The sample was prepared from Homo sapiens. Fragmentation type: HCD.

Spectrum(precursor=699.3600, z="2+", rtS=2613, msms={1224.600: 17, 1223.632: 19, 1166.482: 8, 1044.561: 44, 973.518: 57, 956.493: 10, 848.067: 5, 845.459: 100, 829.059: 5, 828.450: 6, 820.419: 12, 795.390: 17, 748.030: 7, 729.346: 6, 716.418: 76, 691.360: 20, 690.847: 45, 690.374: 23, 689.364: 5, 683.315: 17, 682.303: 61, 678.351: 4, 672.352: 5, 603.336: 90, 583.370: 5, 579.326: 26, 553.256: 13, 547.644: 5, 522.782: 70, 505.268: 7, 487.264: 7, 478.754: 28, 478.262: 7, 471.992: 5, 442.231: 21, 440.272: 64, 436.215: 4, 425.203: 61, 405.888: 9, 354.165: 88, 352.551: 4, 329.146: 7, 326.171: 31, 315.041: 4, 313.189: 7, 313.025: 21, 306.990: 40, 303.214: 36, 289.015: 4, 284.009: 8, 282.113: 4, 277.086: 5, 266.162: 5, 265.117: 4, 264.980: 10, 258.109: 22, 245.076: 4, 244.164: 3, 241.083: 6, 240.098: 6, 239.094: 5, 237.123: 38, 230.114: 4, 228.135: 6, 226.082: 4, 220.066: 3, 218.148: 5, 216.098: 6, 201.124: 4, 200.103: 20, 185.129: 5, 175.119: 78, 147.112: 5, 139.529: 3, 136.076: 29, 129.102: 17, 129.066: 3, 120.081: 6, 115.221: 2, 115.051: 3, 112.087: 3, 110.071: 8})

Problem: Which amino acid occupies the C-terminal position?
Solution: It is arginine (R).

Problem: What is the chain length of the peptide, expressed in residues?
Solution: The peptide is 11 residues long.

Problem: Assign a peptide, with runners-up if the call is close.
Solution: [Gln->pyro-Glu]-QEIAQELYHKR, probability 99%

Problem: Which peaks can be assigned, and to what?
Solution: 110.07 [imm(H)] | 112.09 [imm(R-NH3)] | 136.08 [imm(Y)] | 175.12 [y1+] | 185.13 [internal IA] | 200.10 [internal AQ] | 230.11 [internal QE-CO] | 240.10 [internal QE-H2O] | 241.08 [b2+] | 258.11 [internal QE] | 266.16 [internal HK] | 303.21 [y2+] | 313.19 [internal IAQ] | 326.17 [a3+] | 329.15 [internal AQE] | 354.17 [b3+] | 425.20 [b4+] | 440.27 [y3+] | 442.23 [internal EIAQ] | 478.26 [y7-H2O++] | 478.75 [y7-NH3++] | 487.26 [y7++] | 522.78 [y8++] | 553.26 [b5+] | 579.33 [y9++] | 603.34 [y4+] | 682.30 [b6+] | 690.85 [parent-NH3++] | 716.42 [y5+] | 795.39 [b7+] | 845.46 [y6+] | 956.49 [y7-NH3+] | 973.52 [y7+] | 1044.56 [y8+]

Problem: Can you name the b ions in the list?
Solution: b2, b3, b4, b5, b6 and b7.

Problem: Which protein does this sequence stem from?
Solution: Immunoglobulin superfamily member 6 (IGSF6, O95976), residues 204 to 214.

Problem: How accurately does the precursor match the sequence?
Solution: theoretical_mz=699.3622; error=-3.2 ppm.